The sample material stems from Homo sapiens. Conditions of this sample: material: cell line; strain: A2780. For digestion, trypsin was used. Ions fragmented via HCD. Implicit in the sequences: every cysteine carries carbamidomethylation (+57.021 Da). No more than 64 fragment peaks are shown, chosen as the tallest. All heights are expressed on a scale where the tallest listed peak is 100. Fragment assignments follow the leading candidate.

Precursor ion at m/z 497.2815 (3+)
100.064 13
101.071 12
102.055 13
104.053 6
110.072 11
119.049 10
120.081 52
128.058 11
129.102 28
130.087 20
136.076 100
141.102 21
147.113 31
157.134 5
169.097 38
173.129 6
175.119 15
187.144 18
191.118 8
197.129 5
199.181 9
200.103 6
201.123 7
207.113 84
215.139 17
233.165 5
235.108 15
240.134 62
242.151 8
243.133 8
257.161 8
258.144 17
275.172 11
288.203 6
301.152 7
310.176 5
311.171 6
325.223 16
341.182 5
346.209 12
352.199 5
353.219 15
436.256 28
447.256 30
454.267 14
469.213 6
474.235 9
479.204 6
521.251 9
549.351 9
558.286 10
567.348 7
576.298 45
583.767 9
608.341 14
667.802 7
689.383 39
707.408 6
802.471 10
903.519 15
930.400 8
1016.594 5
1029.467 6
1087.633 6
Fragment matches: 101.07 Imm-Q, 102.06 Imm-E, 129.10 y1-H2O, 130.09 y1-NH3, 136.08 Imm-Y, 141.10 int. PA-CO, 147.11 y1, 169.10 int. PA, 187.14 int. IT-CO, 197.13 int. IT-H2O, 200.10 int. AQ, 207.11 a2, 215.14 int. IT, 235.11 b2, 240.13 int. PAA, 243.13 int. LE, 257.16 y2-H2O, 258.14 y2-NH3, 275.17 y2, 301.15 int. TAQ, 346.21 y3, 353.22 int. PAAI, 447.26 y4, 454.27 int. PAAIT, 474.24 b5, 558.29 y5-H2O, 567.35 int. PAAITI, 576.30 y5, 689.38 y6, 802.47 y7, 903.52 y8, 1016.59 y9, 1087.63 y10
Suggested sequence: AYPAAITILETAQK (very high)
PTMs: none | Chemical formula: C68H112N16O21 | Share of listed intensity explained: 70% | Protein match: E3 ubiquitin-protein ligase UBR5 (UBR5, O95071) | Order not fixed by the main ion series: A1-Y2, P3-A4